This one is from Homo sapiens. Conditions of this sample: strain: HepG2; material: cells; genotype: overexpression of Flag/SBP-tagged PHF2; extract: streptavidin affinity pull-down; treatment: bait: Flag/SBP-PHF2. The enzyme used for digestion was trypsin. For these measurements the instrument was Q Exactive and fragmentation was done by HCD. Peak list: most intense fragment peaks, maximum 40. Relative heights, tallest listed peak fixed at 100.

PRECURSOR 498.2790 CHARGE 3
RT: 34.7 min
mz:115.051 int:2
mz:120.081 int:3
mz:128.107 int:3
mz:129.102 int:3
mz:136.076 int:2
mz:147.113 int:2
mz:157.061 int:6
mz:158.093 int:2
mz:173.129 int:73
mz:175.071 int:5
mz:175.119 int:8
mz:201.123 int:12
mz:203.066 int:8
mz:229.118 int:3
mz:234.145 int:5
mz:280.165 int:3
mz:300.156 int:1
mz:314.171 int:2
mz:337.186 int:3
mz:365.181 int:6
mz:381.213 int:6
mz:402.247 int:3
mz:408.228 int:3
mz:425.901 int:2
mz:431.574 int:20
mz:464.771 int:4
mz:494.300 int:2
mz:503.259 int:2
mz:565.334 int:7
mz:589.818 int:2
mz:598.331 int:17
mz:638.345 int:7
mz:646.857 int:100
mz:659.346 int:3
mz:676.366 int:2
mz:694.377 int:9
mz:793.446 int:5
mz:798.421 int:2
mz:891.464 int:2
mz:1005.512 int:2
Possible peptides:
1) SLPD[Dehydrated]LGLRQENIR (85%)
Calculated mass: 1491.8158 Da; Precursor error: -0.4 ppm; Cleavages seen: 7 of 12; From protein: Pyruvate carboxylase, mitochondrial (PC, P11498); Residues: 356-368; Organism: Homo sapiens; Residues whose order the peaks leave open: S1-L2, D4-G6, Q9-E10, N11-I12
Peak assignments: 175.12 [y1], 402.25 [y3], 659.35 [y5], 408.23 [y6++], 464.77 [y7++], 598.33 [y10++], 646.86 [y11++], 431.57 [y11+++], 201.12 [b2], 158.09 [y1-NH3], 798.42 [y6-NH3], 589.82 [y10-NH3++], 638.35 [y11-NH3++], 280.17 [b3-H2O], 173.13 [a2], 365.18 [int. PD[Dehydrated]LG], 381.21 [int. D[Dehydrated]LGL]